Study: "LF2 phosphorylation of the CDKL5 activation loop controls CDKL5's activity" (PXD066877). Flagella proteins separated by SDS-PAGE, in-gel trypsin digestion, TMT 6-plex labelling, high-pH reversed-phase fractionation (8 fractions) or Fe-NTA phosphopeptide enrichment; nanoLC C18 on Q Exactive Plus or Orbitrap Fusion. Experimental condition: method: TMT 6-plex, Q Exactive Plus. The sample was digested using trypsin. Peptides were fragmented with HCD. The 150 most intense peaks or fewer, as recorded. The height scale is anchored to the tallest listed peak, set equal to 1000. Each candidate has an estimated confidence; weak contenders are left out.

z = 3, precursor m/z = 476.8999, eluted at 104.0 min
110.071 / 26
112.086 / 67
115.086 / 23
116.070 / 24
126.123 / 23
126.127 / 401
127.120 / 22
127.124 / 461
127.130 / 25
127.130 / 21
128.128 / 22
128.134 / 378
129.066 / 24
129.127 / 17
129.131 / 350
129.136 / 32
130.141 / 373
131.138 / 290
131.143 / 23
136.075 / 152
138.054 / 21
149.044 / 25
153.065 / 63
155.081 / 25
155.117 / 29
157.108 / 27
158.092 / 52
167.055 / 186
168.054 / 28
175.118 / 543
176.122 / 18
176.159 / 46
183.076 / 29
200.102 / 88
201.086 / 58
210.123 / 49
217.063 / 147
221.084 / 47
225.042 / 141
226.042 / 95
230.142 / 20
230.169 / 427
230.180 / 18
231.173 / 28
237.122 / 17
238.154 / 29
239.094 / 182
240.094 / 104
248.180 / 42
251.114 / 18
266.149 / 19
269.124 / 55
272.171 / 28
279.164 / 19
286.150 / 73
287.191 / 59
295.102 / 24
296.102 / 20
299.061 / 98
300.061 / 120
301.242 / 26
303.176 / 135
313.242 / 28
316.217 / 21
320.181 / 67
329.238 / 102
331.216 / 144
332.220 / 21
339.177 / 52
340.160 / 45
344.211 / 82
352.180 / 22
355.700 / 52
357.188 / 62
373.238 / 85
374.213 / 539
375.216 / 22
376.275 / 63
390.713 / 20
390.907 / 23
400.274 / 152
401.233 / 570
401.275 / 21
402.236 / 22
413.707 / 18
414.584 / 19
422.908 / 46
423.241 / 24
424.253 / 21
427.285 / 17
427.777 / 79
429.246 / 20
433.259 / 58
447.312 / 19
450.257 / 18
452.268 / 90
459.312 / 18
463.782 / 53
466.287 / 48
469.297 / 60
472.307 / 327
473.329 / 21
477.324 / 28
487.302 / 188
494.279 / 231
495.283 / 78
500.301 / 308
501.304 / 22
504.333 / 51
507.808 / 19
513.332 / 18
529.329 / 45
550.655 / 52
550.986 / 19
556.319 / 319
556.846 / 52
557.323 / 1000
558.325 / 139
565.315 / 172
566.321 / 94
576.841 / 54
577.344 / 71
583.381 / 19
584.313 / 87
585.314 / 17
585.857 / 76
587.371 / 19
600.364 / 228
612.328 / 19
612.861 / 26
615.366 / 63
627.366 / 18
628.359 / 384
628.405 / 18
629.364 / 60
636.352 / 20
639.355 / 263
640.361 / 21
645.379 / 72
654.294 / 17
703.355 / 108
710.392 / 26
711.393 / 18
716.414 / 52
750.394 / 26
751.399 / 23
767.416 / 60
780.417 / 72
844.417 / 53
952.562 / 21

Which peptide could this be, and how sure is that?
[+229.1629]-GGGVGAM[+15.9949]S[+79.9663]IAQR
Reliability: 99%

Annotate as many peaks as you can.
b5 557.32, b3 401.23, y1 175.12, y3 374.21, reporter ion 127.12, tag ion 230.17, reporter ion 126.13, b6 628.36, reporter ion 128.13, reporter ion 130.14, reporter ion 129.13, a4 472.31, y5-H3PO4 556.32, b4 500.30, reporter ion 131.14, a6 600.36, y4 487.30, b5 isotope 558.33, y2 303.18, y6-H3PO4 703.36, internal AQ 200.10, a3 373.24, b2 344.21, y2-NH3 286.15, imm R-NH3 112.09, y3-NH3 357.19, b6 isotope 629.36, b1 287.19, b8-H3PO4 844.42, y1-NH3 158.09, a5 529.33, reporter ion 129.14, tag ion isotope 231.17, y1-H2O 157.11, reporter ion 127.13, internal GA 129.07, reporter ion 131.14, reporter ion 126.12, y6-H3PO4 2+ 352.18, b3 isotope 402.24, reporter ion 127.12, reporter ion 128.13, b4 isotope 501.30, y3 isotope 375.22, a2 316.22, reporter ion 127.13, y1 isotope 176.12, b7-CH4SO 711.39, y5 654.29, reporter ion 129.13